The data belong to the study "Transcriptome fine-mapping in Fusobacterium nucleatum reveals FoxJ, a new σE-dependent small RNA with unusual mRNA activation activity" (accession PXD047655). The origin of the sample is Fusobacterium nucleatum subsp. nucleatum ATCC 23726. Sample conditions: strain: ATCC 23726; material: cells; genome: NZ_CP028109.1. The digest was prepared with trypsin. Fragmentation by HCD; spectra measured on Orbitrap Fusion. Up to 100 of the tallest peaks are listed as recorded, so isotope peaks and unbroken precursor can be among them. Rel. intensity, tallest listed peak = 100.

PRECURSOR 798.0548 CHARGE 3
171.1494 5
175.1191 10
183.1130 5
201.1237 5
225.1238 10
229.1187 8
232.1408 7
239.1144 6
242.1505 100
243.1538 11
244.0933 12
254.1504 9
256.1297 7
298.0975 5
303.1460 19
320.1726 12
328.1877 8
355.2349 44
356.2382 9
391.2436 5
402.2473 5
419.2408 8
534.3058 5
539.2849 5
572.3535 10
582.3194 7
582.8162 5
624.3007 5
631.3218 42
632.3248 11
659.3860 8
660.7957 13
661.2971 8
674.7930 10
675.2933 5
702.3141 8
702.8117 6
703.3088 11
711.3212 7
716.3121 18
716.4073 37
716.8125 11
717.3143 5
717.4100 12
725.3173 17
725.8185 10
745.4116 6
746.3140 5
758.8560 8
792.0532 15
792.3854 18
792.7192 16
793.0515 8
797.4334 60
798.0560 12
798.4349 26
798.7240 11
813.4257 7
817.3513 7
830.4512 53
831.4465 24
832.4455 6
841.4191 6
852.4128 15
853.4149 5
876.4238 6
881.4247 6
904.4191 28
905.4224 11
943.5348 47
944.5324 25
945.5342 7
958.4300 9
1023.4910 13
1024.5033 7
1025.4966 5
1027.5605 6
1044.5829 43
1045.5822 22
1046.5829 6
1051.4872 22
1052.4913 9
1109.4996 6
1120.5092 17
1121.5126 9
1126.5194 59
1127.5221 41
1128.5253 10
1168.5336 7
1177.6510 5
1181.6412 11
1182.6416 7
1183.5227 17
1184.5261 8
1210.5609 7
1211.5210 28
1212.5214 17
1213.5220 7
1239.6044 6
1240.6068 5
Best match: YRVPN(deam)GSEFC(cam)HTLNGSGLAVGR
Match confidence: confident
Lower-ranked matches: n/a
Formula: C102H158N32O33S
Theoretical neutral mass: 2391.1390 Da
Error: +1.5 ppm
Explained intensity: 61%
Protein: Serine--tRNA ligase (serS, Q8RH11)
Species: Fusobacterium nucleatum
Order not fixed by the main ion series: Y1-R2, P4-N5, G6-E8, G17-L18, A19-V20
Matched peaks:
y1: 175.1191
y2: 232.1408
internal-HT: 239.1144
internal-GLA: 242.1505
internal-GLA iso1: 243.1538
internal-C(cam)H: 298.0975
b2-NH3: 303.1460
b2: 320.1726
a3: 391.2436
y4: 402.2473
b3: 419.2408
y6: 572.3535
y12-H2O 2+: 582.3194
y12-H2O 2+ iso1: 582.8162
b5: 631.3218
b5 iso1: 632.3248
y7: 659.3860
b11 2+: 674.7930
b11 2+ iso1: 675.2933
b12-H2O 2+: 716.3121
y8: 716.4073
b12-H2O 2+ iso1: 716.8125
b12-H2O 2+ iso2: 717.3143
y8 iso1: 717.4100
b12 2+: 725.3173
b12 2+ iso1: 725.8185
prec-H2O 3+: 792.0532
prec-H2O 3+ iso1: 792.3854
prec-H2O 3+ iso2: 792.7192
prec-H2O 3+ iso3: 793.0515
prec 3+: 798.0560
y9-NH3: 813.4257
y9: 830.4512
a8: 876.4238
y17 2+: 881.4247
b8: 904.4191
b8 iso1: 905.4224
y10: 943.5348
y10 iso1: 944.5324
y10 iso2: 945.5342
a9: 1023.4910
a9 iso1: 1024.5033
y11-NH3: 1027.5605
y11: 1044.5829
y11 iso1: 1045.5822
y11 iso2: 1046.5829
b9: 1051.4872
b9 iso1: 1052.4913
y12: 1181.6412
y12 iso1: 1182.6416
a10: 1183.5227
a10 iso1: 1184.5261
b10: 1211.5210
b10 iso1: 1212.5214
b10 iso2: 1213.5220